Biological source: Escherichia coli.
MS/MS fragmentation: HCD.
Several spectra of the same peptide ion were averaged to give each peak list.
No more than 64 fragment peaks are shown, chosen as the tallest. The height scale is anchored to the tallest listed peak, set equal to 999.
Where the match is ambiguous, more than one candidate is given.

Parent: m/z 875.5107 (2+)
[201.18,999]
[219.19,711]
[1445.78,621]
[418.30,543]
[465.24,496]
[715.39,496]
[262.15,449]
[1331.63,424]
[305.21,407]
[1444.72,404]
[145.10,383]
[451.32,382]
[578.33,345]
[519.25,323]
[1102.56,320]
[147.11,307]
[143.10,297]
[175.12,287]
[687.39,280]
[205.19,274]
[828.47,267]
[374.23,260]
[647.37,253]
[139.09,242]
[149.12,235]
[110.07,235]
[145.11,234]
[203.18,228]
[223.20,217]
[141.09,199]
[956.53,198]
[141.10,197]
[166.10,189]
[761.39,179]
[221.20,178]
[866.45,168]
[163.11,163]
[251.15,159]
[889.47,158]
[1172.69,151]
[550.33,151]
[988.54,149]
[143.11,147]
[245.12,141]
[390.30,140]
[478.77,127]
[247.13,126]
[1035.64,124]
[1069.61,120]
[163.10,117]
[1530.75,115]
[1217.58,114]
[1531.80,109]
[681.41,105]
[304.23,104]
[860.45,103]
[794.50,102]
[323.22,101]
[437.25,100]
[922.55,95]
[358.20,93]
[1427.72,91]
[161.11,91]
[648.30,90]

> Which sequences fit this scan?
1. [iTRAQ8plex]-C[Carbamidomethyl]LHLQLTEK[iTRAQ8plex] (confident, 99%)

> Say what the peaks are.
immonium H (110.07); tag ion (305.21); a1 (437.25); y1 (451.32); b1 (465.24); b5^2 (478.77); a2 (550.33); b2 (578.33); y3 (681.41); a3 (687.39); b3 (715.39); y4 (794.50); b4 (828.47); y5 (922.55); b5 (956.53); y6 (1035.64); b6 (1069.61); y7 (1172.69)